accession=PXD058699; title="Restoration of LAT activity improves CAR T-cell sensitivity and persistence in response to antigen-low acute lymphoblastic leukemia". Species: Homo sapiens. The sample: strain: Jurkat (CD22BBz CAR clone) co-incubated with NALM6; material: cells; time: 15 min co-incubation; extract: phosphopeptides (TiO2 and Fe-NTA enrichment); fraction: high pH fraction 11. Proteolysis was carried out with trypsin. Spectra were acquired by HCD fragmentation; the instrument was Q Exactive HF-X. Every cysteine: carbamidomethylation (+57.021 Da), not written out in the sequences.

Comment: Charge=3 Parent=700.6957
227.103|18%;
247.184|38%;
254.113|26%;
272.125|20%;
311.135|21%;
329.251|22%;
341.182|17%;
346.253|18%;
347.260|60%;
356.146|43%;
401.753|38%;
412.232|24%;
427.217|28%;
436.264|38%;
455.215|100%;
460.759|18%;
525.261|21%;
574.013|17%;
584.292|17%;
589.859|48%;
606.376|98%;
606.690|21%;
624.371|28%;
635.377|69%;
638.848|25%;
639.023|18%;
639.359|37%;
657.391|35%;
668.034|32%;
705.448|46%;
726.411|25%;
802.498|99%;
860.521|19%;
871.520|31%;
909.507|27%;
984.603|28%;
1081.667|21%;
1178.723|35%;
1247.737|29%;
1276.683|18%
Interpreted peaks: 347.260 y3 +PVK[Label:2H(4)] | 606.376 y6 +GTT | 705.448 y7 +V | 802.498 y8 +P | 401.753 y8 2+ | 1276.683 y12 | 638.848 y12 2+ | 272.125 b3 +SPS | 657.391 b7 | 329.251 y3-H2O | 871.520 y9-H3PO4 | 436.264 y9-H3PO4 2+ | 984.603 y10-H3PO4 | 589.859 y12-H3PO4 2+ | 909.507 y18-H3PO4 2+ | 254.113 b3-H2O | 311.135 b4-H2O | 726.411 b8-H3PO4 | 412.232 b9-H3PO4 2+ | 460.759 b10-H3PO4 2+ | 668.034 prec-H3PO4 3+ | 341.182 SGPV internal
Potential peptides:
1) SPSGPVK[Label:2H(4)]S[Phospho]PPLS[Phospho]PVGTTPVK[Label:2H(4)]: 0.60
2) SPS[Phospho]GPVK[Label:2H(4)]SPPLS[Phospho]PVGTTPVK[Label:2H(4)]: 0.25
3) S[Phospho]PSGPVK[Label:2H(4)]SPPLS[Phospho]PVGTTPVK[Label:2H(4)]: 0.10
Too few site-determining ions to place the modification firmly.
Precursor neutral mass: 2099.065 Da